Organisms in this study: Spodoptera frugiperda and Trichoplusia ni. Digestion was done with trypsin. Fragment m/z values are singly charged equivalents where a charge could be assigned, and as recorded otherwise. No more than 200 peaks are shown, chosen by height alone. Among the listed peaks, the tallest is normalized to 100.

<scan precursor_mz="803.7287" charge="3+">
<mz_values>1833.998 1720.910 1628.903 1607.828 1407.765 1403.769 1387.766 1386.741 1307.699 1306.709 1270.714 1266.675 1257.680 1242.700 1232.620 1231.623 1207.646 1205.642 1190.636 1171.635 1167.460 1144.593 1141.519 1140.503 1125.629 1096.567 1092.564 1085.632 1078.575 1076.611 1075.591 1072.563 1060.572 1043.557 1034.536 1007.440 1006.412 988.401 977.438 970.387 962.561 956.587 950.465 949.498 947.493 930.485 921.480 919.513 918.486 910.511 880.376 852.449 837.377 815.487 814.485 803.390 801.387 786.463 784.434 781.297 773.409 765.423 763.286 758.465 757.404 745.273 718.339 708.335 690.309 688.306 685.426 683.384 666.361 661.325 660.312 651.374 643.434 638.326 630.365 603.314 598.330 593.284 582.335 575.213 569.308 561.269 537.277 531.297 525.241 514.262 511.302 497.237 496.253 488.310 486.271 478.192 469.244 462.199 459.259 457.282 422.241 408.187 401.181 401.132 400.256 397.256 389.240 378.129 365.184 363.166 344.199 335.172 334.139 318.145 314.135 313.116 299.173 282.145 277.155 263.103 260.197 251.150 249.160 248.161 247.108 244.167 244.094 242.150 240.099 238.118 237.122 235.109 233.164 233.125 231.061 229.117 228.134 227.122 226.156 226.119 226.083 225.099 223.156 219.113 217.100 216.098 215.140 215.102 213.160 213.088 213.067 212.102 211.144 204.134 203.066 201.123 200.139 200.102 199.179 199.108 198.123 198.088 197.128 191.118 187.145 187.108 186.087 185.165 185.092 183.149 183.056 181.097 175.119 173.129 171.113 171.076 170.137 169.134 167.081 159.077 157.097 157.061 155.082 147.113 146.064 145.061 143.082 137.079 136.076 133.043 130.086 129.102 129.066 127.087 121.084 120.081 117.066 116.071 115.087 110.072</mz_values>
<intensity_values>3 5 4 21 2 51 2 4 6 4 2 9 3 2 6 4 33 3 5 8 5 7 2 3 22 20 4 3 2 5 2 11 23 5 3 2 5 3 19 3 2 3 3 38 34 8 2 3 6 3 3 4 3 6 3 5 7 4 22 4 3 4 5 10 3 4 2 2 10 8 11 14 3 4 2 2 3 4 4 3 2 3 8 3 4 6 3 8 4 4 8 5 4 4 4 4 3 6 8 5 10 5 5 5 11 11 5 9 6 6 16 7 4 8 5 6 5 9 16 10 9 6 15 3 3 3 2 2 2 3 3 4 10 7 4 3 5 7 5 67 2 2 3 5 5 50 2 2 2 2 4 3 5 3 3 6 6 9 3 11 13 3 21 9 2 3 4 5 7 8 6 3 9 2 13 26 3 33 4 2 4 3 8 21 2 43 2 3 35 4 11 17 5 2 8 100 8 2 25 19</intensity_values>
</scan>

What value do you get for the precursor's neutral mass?
By the relation M = (m/z − 1.00728) × 3, M is 2408.164 Da.

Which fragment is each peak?
147.113 (y_1) | 260.197 (y_2) | 397.256 (y_3) | 511.302 (y_4) | 582.335 (y_5) | 683.384 (y_6) | 784.434 (y_7) | 947.493 (y_8) | 1060.572 (y_9) | 1207.646 (y_10) | 1306.709 (y_11) | 1403.769 (y_12) | 145.061 (b_2) | 216.098 (b_3) | 363.166 (b_4) | 478.192 (b_5) | 781.297 (b_8) | 1006.412 (b_10) | 129.102 (y_1-H2O) | 130.086 (y_1-NH3) | 666.361 (y_6-NH3) | 1043.557 (y_9-NH3) | 1386.741 (y_12-NH3) | 757.404 (y_13-H2O^2) | 198.088 (b_3-H2O) | 575.213 (b_6-H2O) | 763.286 (b_8-H2O) | 988.401 (b_10-H2O) | 117.066 (a_2) | 335.172 (a_4) | 129.066 (internal-GA) | 169.134 (internal-PV-CO) | 171.113 (internal-TP-CO) | 181.097 (internal-TP-H2O) | 186.087 (internal-AN) | 191.118 (internal-AF-CO) | 197.128 (internal-PV) | 198.123 (internal-PQ-CO) | 199.108 (internal-TP) | 203.066 (internal-DS) | 219.113 (internal-AF) | 223.156 (internal-HI-CO) | 226.119 (internal-PQ) | 231.061 (internal-DD) | 235.109 (internal-FD-CO) | 249.160 (internal-IY-CO) | 251.150 (internal-HI) | 263.103 (internal-FD) | 277.155 (internal-IY) | 334.139 (internal-AFD) | 344.199 (internal-PVF) | 378.129 (internal-FDD) | 422.241 (internal-PQPV) | 457.282 (internal-PVFI) | 569.308 (internal-PQPVF) | 110.072 (imm(H)) | 120.081 (imm(F)) | 136.076 (imm(Y)) | 121.084 (imm(F) iso1) | 137.079 (imm(Y) iso1) | 146.064 (b_2 iso1) | 170.137 (internal-PV-CO iso1) | 217.100 (b_3 iso1) | 227.122 (internal-PQ iso1)

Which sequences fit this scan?
SGAFDDSTPQPVFIYTTANHIK
Reliability: 0.99

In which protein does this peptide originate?
Coatomer subunit alpha (LOC118270806, A0A9R0DV21, Spodoptera frugiperda), residues 538 to 559; the same sequence is also encoded elsewhere (other genes: 2).

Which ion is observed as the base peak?
m/z 120.081, ion imm(F), the immonium ion of phenylalanine.

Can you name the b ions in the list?
b2, b3, b4, b5, b8 and b10.